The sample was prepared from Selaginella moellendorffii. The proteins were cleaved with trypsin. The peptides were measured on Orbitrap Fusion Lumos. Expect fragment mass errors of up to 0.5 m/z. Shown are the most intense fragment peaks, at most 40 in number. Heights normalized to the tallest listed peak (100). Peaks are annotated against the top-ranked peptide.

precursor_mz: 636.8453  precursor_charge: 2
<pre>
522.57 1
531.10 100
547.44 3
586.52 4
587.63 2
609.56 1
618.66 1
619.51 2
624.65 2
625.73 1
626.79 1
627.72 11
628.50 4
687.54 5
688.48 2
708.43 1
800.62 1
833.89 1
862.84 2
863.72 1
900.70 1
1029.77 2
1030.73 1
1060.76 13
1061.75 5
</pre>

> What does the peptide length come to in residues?
Peptide length = 11 residues.

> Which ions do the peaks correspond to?
687.54 [y6+]; 1060.76 [y9+]; 531.10 [y9++]; 586.52 [b5+]; 900.70 [b8+]; 627.72 [prec-H2O++]; 587.63 [b5+ iso1]; 688.48 [y6+ iso1]; 1061.75 [y9+ iso1]

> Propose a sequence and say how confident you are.
VLPYLGQEEPK (near certain)

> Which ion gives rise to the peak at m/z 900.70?
The annotation at m/z 900.70 is b8+, which stands for the first 8 residues (VLPYLGQE), charge 1+.